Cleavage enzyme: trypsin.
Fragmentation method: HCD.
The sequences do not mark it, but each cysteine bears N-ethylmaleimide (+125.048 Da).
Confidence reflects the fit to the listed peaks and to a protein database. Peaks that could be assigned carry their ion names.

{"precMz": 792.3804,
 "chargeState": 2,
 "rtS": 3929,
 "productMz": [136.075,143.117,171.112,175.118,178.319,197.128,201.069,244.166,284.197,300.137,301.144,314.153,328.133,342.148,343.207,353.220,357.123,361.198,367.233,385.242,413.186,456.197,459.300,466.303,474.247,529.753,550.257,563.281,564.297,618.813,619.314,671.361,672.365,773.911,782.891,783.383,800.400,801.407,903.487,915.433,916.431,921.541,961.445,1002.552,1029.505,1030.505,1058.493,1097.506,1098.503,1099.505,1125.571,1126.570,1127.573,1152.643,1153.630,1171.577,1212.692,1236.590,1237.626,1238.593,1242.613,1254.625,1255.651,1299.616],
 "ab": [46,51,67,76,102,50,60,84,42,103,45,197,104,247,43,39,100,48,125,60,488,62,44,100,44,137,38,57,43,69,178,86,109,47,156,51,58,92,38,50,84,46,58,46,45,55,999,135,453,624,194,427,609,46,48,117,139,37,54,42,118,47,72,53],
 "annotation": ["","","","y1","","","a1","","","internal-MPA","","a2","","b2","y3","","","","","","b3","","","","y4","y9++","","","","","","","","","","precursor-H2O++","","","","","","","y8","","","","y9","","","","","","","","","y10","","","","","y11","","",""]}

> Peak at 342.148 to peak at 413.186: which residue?
The distance between the peaks is 71.038, which fits the residue mass of alanine (A), 71.037.

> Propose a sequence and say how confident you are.
CLALPTEQEMPAR (prob. 99%)

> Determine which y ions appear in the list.
y1, y3, y4, y8, y9, y10 and y11.